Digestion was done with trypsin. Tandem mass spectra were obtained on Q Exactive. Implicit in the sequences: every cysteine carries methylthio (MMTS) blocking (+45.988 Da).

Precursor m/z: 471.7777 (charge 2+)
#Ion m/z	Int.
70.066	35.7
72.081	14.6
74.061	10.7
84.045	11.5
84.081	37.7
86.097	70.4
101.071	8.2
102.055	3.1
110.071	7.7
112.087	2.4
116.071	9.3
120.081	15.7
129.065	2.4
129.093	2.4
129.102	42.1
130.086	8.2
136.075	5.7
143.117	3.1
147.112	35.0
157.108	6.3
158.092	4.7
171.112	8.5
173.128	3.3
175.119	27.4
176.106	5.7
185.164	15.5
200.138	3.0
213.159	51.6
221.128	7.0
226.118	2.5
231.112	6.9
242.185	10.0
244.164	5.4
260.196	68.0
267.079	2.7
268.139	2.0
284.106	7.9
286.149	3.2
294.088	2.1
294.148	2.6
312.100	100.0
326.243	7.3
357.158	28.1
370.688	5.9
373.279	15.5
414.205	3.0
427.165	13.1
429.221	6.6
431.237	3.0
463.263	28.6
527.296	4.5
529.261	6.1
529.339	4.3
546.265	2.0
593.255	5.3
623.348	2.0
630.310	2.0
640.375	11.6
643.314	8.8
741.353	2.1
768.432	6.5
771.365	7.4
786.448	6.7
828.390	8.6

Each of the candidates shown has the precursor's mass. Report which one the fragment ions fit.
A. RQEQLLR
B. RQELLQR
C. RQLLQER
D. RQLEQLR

Answer B: RQELLQR. Looking at matched b and y ions, we get 5 for A, 7 for B, 3 for C and 4 for D.

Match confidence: 98%
Assigned peaks:
Imm-E-H2O: 84.045
Imm-L/I: 86.097
Imm-Q: 101.071
Imm-E: 102.055
Imm-R-NH3: 112.087
y(1)-H2O: 157.108
y(1)-NH3: 158.092
y(1): 175.119
b(2)-NH3: 268.139
y(2)-NH3: 286.149
b(3): 414.205
parent-NH3 2+: 463.263
b(4): 527.296
y(4): 529.339
b(5)-NH3: 623.348
b(5): 640.375
b(6): 768.432
y(6): 786.448